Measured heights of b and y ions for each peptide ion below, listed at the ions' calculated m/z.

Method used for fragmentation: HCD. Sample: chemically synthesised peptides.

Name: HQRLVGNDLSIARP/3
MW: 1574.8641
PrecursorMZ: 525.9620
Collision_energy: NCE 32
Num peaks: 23
116.071 178 y1
211.617 89 b3++
266.125 36 b2
268.159 54 b4++
317.693 107 b5++
343.209 178 y3
346.204 54 b6++
403.225 89 b7++
422.226 54 b3
456.293 196 y4
460.738 999 b8++
517.281 161 b9++
521.288 54 y10++
543.325 945 y5
560.797 125 b10++
655.881 125 y12++
656.409 285 y6
719.910 446 y13++
771.436 71 y7
805.443 36 b7
885.479 36 y8
920.470 178 b8
942.500 89 y9

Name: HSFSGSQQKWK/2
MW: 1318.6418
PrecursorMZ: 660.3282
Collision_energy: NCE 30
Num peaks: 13
147.113 246 y1
225.098 999 b2
333.192 536 y2
372.167 72 b3
459.199 87 b4
461.287 87 y3
587.275 290 b10++
591.799 261 y10++
859.369 391 b8
948.490 246 y8
987.464 376 b9
1095.558 739 y9
1182.590 666 y10

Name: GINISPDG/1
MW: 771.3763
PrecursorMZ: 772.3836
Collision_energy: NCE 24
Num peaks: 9
285.156 180 b3
288.119 360 y3
375.151 410 y4
398.240 230 b4
485.272 999 b5
488.235 50 y5
582.325 20 b6
602.278 50 y6
697.352 20 b7

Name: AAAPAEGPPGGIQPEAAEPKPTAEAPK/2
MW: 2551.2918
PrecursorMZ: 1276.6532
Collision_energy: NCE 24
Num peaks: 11
315.203 143 y3
713.383 285 y7
938.531 571 y9
989.505 143 b12
993.021 714 y20++
1021.531 571 y21++
1117.564 285 b13
1170.098 999 y24++
1205.616 285 y25++
1435.743 428 y14
1614.776 143 b18

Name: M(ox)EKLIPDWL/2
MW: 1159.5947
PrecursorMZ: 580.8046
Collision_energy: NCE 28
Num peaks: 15
132.102 140 y1
277.085 50 b2
318.181 280 y2
405.180 70 b3
422.218 40 b7++
433.208 20 y3
515.257 110 b8++
518.264 230 b4
530.261 420 y4
631.348 999 b5
643.345 20 y5
728.401 30 b6
843.428 889 b7
884.524 20 y7
1029.507 190 b8

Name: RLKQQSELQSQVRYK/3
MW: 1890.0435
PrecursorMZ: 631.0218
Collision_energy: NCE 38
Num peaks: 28
147.113 80 y1
263.677 60 b4++
270.192 220 b2
310.176 60 y2
327.706 50 b5++
371.222 50 b6++
390.722 60 y6++
398.287 170 b3
435.743 120 b7++
454.751 20 y7++
466.277 130 y3
492.285 90 b8++
511.293 30 y8++
526.346 180 b4
556.315 40 b9++
565.346 200 y4
599.831 30 b10++
654.405 140 b5
693.404 230 y5
741.437 40 b6
780.436 999 y6
791.445 40 b13++
870.479 310 b7
908.495 679 y7
983.563 120 b8
1021.579 300 y8
1150.621 100 y9
1237.654 60 y10

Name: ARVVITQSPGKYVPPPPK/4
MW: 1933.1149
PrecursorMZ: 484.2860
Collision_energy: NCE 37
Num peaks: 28
147.113 160 y1
171.113 53 y3++
219.639 40 y4++
228.146 93 b2
244.166 466 y2
268.166 280 y5++
320.711 67 b6++
327.214 133 b3
341.218 999 y3
426.282 626 b4
438.271 706 y4
535.324 786 y5
539.366 506 b5
569.341 27 b11++
583.832 53 y11++
634.392 53 y6
640.414 133 b6
647.861 27 y12++
650.872 426 b12++
698.385 27 y13++
700.406 53 b13++
768.473 200 b7
797.456 40 y7
855.505 266 b8
982.572 40 y9
1009.579 107 b10
1079.625 40 y10
1137.674 53 b11

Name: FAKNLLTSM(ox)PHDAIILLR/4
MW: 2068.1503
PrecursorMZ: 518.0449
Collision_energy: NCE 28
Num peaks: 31
175.119 70 y1
219.113 40 b2
257.689 10 y4++
287.671 30 b5++
288.203 70 y2
344.213 10 b6++
347.208 10 b3
394.737 10 b7++
401.287 200 y3
461.251 80 b4
461.587 10 y12+++
475.793 110 y8++
514.371 190 y4
524.319 350 y9++
574.335 539 b5
597.837 100 y10++
617.689 50 y16+++
627.455 70 y5
632.354 20 b17+++
641.353 290 y11++
687.419 50 b6
691.877 999 y12++
698.492 80 y6
721.858 50 b13++
748.419 100 y13++
778.401 60 b14++
804.961 30 y14++
813.519 130 y7
861.982 30 y15++
950.578 40 y8
1047.631 250 y9

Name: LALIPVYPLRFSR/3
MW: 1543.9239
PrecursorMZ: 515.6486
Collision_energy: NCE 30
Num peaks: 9
175.119 10 y1
185.128 130 b2
298.213 160 b3
469.764 30 y7++
519.298 20 y8++
567.825 999 y9++
624.367 120 y10++
680.909 180 y11++
716.427 70 y12++

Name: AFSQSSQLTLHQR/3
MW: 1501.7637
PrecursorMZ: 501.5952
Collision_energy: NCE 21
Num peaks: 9
219.113 170 b2
306.145 20 b3
440.236 20 y3
491.775 50 y8++
535.291 160 y9++
599.320 90 y10++
642.836 999 y11++
654.368 20 y5
716.371 30 y12++

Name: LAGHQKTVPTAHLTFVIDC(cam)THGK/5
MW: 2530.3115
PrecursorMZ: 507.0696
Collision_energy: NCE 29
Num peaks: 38
147.113 130 y1
185.128 210 b2
204.134 120 y2
301.639 150 y5++
341.193 160 y3
359.153 120 y6++
368.709 110 b7++
379.209 110 b4
414.563 50 b12+++
415.695 180 y7++
418.243 140 b8++
442.241 200 y4
452.258 40 b13+++
465.229 100 y8++
476.575 50 y12+++
485.940 80 b14+++
534.963 80 b15+++
538.763 60 y9++
552.812 50 b11++
566.287 280 y15+++
589.287 110 y10++
602.271 340 y5
621.341 290 b12++
635.362 90 b6
645.829 80 y11++
714.359 80 y12++
717.298 999 y6
728.407 120 b14++
736.410 160 b7
749.877 50 y13++
801.941 160 b15++
830.383 589 y7
835.478 60 b8
848.927 220 y15++
851.475 50 b16++
929.451 120 y8
1076.519 40 y9
1177.567 60 y10

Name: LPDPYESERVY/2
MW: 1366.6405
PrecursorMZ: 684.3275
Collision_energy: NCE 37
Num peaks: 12
182.081 20 y1
211.144 40 b2
326.171 60 b3
437.251 80 y3
521.746 120 y8++
566.293 30 y4
653.325 270 y5
782.368 360 y6
945.431 380 y7
1042.484 999 y8
1157.511 130 y9
1254.564 30 y10